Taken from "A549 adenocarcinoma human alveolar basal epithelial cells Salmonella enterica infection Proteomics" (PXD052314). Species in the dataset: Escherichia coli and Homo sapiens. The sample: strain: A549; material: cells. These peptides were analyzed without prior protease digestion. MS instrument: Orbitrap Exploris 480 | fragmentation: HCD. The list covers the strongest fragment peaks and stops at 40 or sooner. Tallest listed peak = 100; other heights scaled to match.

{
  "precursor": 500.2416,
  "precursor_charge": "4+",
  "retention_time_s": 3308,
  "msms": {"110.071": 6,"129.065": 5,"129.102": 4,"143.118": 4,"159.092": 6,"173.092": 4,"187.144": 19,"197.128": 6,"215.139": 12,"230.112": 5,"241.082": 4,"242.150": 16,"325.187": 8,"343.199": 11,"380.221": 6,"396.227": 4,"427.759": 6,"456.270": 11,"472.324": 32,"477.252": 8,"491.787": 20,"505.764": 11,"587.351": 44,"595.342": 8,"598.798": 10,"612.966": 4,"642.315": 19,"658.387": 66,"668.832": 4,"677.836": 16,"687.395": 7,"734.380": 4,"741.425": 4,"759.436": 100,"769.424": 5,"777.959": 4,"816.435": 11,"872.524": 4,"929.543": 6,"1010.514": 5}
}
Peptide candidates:
  GSQEELASWGHEYVRHL, probability 99%
Molecular formula: C88H128N26O28; Mass error: -0.9 ppm; Matched intensity: 20%; Protein: 26S proteasome non-ATPase regulatory subunit 2 (PSMD2, Q13200); Observed mass: 1996.937 Da
Fragment ions: 110.071 immonium H | 159.092 immonium W | 477.252 y(7)^2 | 505.764 y(8)^2 | 598.798 y(9)^2 | 642.315 y(10)^2 | 668.832 y(11)-18^2 | 677.836 y(11)^2 | 687.395 y(5) | 734.380 y(12)^2 | 816.435 y(6) | 1010.514 y(8)
Probably mixed in: AGLTADARLL (2+), giving 129.065 b(2) | 242.150 b(3) | 343.199 b(4) | 472.324 y(4) | 587.351 y(5) | 658.387 y(6) | 759.436 y(7) | 872.524 y(8) | 929.543 y(9)